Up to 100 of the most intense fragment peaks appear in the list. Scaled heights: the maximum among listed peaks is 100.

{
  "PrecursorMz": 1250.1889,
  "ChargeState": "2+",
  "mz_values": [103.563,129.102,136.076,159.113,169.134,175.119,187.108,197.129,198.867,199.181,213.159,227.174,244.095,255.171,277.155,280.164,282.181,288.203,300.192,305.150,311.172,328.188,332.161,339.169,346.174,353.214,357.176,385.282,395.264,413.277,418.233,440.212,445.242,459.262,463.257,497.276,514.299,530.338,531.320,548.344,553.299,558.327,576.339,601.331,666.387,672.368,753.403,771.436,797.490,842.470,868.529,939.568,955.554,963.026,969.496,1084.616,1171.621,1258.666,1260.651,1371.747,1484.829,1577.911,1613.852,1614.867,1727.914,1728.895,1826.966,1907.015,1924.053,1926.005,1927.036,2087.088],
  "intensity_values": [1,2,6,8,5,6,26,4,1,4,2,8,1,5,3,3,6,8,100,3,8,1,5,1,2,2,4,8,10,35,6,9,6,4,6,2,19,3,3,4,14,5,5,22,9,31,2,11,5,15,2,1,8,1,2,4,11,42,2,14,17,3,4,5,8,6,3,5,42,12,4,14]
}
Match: SVLLYPVNELISSEIAVASPELR
Reliability: 99%
Modifications: none | Matched intensity: 84% | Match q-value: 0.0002 | Taxon: Bacillus subtilis | Observed mass: 2498.363 Da | Order not shown by the fragments: S1-V2, N8-E9, S13-E14, P20-E21
Annotation: y1 +R 175.119 | y2 +L 288.203 | y4 +PE 514.299 | y5 +S 601.331 | y6 +A 672.368 | y7 +V 771.436 | y8 +A 842.470 | y9 +I 955.554 | y11 +SE 1171.621 | y12 +S 1258.666 | y13 +I 1371.747 | y14 +L 1484.829 | y16 +NE 1727.914 | y17 +V 1826.966 | y18 +P 1924.053 | y19 +Y 2087.088 | b2 +SV 187.108 | b3 +L 300.192 | b4 +L 413.277 | b5 +Y 576.339 | y4-NH3 497.276 | y18-NH3 1907.015 | b3-H2O 282.181 | b4-H2O 395.264 | b5-H2O 558.327 | a2 159.113 | a4 385.282 | a5 548.344 | int. PV-CO 169.134 | int. PV 197.129 | int. LL-CO 199.181 | int. VL 213.159 | int. LL 227.174 | int. NE 244.095 | int. LY 277.155 | int. PVN 311.172 | int. NEL-H2O 339.169 | int. NEL 357.176 | int. PVNE 440.212 | int. PVNEL 553.299 | int. PVNELI 666.387 | immonium Y 136.076

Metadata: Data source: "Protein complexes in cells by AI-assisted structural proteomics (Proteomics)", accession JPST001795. Material from Bacillus subtilis subsp. subtilis str. 168 was analysed. The sample: strain: 168. Digestion enzyme: trypsin. Acquired on Q Exactive.